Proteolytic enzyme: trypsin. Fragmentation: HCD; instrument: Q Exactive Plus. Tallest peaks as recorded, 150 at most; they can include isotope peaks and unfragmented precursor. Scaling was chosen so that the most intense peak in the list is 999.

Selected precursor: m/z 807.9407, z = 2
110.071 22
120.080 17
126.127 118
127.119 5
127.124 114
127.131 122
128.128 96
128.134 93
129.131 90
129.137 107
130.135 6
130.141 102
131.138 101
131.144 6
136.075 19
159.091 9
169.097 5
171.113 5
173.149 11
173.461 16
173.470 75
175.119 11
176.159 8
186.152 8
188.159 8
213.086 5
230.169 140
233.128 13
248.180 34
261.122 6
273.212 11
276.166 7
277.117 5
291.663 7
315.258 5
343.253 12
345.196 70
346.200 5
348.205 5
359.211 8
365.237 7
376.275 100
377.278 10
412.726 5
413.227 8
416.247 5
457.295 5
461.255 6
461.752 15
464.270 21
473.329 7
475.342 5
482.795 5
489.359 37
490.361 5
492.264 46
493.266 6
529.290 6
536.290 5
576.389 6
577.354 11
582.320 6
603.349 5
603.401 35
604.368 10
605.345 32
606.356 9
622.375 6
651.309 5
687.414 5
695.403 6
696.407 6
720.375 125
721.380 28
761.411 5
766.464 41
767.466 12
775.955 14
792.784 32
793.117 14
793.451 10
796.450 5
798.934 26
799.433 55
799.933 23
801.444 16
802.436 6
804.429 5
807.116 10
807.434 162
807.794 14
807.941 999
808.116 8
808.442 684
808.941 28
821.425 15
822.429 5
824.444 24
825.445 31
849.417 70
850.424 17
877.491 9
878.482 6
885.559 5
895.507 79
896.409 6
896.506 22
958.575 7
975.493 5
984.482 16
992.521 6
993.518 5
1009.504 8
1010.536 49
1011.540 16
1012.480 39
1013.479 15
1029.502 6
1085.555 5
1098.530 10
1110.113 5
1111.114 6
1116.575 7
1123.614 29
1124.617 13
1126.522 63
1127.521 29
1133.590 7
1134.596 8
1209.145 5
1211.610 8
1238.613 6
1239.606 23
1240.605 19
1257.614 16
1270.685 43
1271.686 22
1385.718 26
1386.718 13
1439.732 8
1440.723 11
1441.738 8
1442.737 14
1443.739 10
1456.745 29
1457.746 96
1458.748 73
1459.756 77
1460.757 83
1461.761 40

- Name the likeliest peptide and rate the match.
  [TMT6plex]-DFLDEYNLK[TMT6plex]
Reliability: 0.99
Close rivals: n/a

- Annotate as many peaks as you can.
  p(2+)	807.94
p(2+) iso1	808.44
tag ion	230.17
b4	720.38
tag reporter	127.13
tag reporter	126.13
tag reporter	127.12
tag reporter	129.14
tag reporter	130.14
tag reporter	131.14
y1	376.28
tag reporter	128.13
tag reporter	128.13
tag reporter	129.13
y5	895.51
b1	345.20
b5	849.42
b7	1126.52
p-NH3(2+)	799.43
y6	1010.54
b2	492.26
y8	1270.69
y4	766.46
b6	1012.48
y2	489.36
y3	603.40
b3	605.35
y7	1123.61
b7 iso1	1127.52
b4 iso1	721.38
p(2+) iso2	808.94
p-H2O(2+)	798.93
b8	1239.61
p-NH3(2+) iso1	799.93
y5 iso1	896.51
y8 iso1	1271.69
a2	464.27
imm Y	136.08
b8 iso1	1240.61
b5 iso1	850.42
imm F	120.08
a6	984.48
y6 iso1	1011.54
b6 iso1	1013.48
a5	821.43
y7 iso1	1124.62
y4 iso1	767.47
a3	577.35
y1 iso1	377.28
a7	1098.53
y5-H2O	877.49
a8	1211.61
y5-NH3	878.48
b2 iso1	493.27
tag reporter	131.14
y6-H2O	992.52
tag reporter	130.14
tag reporter	127.12
b1 iso1	346.20
a5 iso1	822.43
y2 iso1	490.36
y6-H2O iso1	993.52

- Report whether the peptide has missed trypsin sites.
  Zero.

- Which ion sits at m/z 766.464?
  The peak at m/z 766.464 is y4: the last 4 residues (YNLK), charge 1+.